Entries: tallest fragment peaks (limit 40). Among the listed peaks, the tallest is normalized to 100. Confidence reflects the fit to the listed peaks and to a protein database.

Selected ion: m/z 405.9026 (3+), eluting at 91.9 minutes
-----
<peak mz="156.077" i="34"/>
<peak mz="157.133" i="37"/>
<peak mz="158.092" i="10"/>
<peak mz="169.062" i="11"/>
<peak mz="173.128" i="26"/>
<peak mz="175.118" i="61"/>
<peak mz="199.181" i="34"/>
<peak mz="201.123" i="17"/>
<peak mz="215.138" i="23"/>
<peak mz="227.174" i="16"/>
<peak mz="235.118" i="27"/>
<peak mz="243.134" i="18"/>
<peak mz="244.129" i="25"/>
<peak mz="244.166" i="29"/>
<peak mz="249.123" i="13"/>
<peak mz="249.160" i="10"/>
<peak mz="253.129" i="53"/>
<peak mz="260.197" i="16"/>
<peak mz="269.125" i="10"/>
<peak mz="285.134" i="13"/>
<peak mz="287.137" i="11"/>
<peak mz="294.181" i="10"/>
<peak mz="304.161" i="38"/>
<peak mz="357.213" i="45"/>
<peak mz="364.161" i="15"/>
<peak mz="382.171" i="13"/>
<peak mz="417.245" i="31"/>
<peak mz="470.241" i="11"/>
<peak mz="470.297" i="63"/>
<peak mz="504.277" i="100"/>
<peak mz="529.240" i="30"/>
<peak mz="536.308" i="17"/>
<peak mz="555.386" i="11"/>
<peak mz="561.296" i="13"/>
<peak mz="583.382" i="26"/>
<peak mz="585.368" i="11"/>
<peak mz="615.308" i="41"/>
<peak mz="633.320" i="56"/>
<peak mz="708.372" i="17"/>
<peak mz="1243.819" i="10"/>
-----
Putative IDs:
* KDILLESLER (0.99)
Mods: none | Chemical formula: C53H94N14O18 | Backbone bonds with an ion: 8 of 9 | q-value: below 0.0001 | Taxon: Aquifex aeolicus | Neutral mass: 1214.686 Da
Peak assignments: 158.092 y1-NH3, 173.128 int(SL-CO), 175.118 y1, 199.181 int(IL-CO), 201.123 int(SL), 215.138 int(LE-CO), 227.174 int(IL), 243.134 int(LE), 244.129 b2, 287.137 y2-NH3, 304.161 y2, 357.213 b3, 417.245 y3, 470.297 b4, 504.277 y4, 555.386 a5, 583.382 b5, 615.308 y5-H2O, 633.320 y5

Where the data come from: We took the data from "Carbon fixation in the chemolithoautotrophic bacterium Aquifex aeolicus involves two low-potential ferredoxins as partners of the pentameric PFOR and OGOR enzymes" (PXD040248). This sample is of Aquifex aeolicus origin. Conditions of this sample: strain: VF5; material: cells; medium: SME mineral medium with thiosulfate under H2/CO2; time: late exponential phase; extract: total protein extract (5% SDS), S-Trap digestion. Peptides were produced with trypsin as the protease. Mass spectrometer: Q Exactive. Fragmentation method: HCD.